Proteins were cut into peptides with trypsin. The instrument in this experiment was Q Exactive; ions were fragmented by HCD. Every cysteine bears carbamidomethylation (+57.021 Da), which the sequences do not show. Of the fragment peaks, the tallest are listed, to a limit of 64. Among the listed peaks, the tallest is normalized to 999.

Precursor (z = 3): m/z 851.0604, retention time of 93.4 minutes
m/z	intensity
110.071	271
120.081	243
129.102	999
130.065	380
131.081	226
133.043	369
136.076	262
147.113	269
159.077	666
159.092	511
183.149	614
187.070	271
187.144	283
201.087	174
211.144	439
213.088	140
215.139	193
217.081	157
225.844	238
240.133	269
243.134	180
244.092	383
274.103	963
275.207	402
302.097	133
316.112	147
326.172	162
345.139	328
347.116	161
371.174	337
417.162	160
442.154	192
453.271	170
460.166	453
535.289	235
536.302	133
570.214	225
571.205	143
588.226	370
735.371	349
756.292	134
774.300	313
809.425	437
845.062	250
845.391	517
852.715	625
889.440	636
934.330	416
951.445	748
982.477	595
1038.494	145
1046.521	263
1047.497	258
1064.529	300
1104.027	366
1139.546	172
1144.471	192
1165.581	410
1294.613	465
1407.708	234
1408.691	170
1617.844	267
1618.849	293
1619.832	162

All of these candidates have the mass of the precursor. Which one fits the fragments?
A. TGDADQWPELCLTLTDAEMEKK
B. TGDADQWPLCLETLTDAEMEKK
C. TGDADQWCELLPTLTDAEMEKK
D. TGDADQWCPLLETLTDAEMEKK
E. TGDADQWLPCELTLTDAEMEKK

TGDADQWCPLLETLTDAEMEKK, candidate D.

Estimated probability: 0.99
Peaks accounted for:
129.102	y1-H2O+
131.081	a2+
133.043	Imm-C(cam)
147.113	y1+
159.077	b2+
159.092	Imm-W
183.149	PL-CO internal
187.070	DA internal
187.144	TL-CO internal
201.087	AE internal
211.144	PL internal
215.139	TL internal
217.081	TD internal
243.134	LE internal
244.092	DQ internal
274.103	b3+
275.207	y2+
302.097	DAD internal
316.112	DAE internal
345.139	b4+
347.116	WC internal
371.174	CPL internal
417.162	TDAE internal
442.154	b5-H2O+
453.271	PLLE internal
460.166	b5+
535.289	y4+
570.214	b6-H2O+
571.205	b6-NH3+
588.226	b6+
735.371	y6+
756.292	b7-H2O+
774.300	b7+
809.425	y14++
845.062	precursor-H2O+++
845.391	precursor-NH3+++
889.440	y15++
934.330	b8+
951.445	y8+
982.477	y16++
1046.521	y17++
1047.497	y9-NH3+
1064.529	y9+
1104.027	y18++
1139.546	y19++
1144.471	b10+
1165.581	y10+
1294.613	y11+
1407.708	y12+
1617.844	y14+
1618.849	y14+ isotope